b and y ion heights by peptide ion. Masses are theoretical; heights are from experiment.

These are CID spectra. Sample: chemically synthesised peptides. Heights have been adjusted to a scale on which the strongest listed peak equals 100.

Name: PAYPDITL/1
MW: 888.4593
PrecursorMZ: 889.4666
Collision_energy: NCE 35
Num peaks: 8
332.160 10 b3
429.213 5 b4
461.261 4 y4
544.240 28 b5
558.313 100 y5
657.324 81 b6
721.377 51 y6
758.372 56 b7

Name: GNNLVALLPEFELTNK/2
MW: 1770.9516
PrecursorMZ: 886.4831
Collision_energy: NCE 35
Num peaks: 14
399.199 2 b4
498.267 5 b5
569.304 3 b6
637.853 2 y11^2+
682.388 9 b7
751.398 2 y6
795.472 28 b8
977.494 100 y8
1090.578 43 y9
1203.662 18 y10
1274.699 36 y11
1297.679 2 b12
1373.767 12 y12
1410.763 2 b13

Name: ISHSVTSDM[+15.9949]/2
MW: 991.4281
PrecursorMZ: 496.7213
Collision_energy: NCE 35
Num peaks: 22
166.053 49 y1
201.123 5 b2
213.111 4 b4^2+
262.645 9 b5^2+
281.080 36 y2
313.169 4 b6^2+
338.182 7 b3
356.685 1 b7^2+
368.112 46 y3
396.663 4 y7^2+
414.198 16 b8^2+
425.214 12 b4
440.179 1 y8^2+
469.160 100 y4
524.283 46 b5
568.228 6 y5
625.330 53 b6
655.260 6 y6
712.362 21 b7
792.319 5 y7
827.389 83 b8
879.351 4 y8

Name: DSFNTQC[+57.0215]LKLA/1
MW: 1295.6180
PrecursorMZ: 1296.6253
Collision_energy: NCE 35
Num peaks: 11
565.225 2 b5
604.349 4 y5
693.284 2 b6
732.407 2 y6
833.455 3 y7
853.315 6 b7
947.498 3 y8
966.399 12 b8
1094.494 10 b9
1181.598 21 y10
1207.578 100 b10

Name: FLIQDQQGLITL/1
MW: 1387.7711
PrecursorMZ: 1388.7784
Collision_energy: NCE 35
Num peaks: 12
617.329 2 b5
644.398 3 y6
745.388 5 b6
772.456 4 y7
873.446 8 b7
887.483 2 y8
930.468 8 b8
1015.542 5 y9
1043.552 46 b9
1128.626 14 y10
1156.636 100 b10
1257.684 39 b11

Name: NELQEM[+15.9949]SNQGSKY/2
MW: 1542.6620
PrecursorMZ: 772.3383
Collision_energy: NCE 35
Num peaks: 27
244.093 14 b2
310.176 19 y2
357.177 38 b3
392.185 8 y7^2+
397.208 11 y3
454.230 35 y4
465.703 5 y8^2+
485.235 19 b4
530.224 3 y9^2+
582.288 16 y5
594.253 8 y10^2+
614.278 22 b5
650.796 100 y11^2+
681.801 14 b12^2+
696.331 22 y6
715.317 14 y12^2+
761.313 14 b6
783.363 35 y7
848.345 11 b7
930.399 38 y8
962.388 11 b8
1059.441 68 y9
1090.447 30 b9
1147.468 14 b10
1187.500 49 y10
1234.500 32 b11
1300.584 27 y11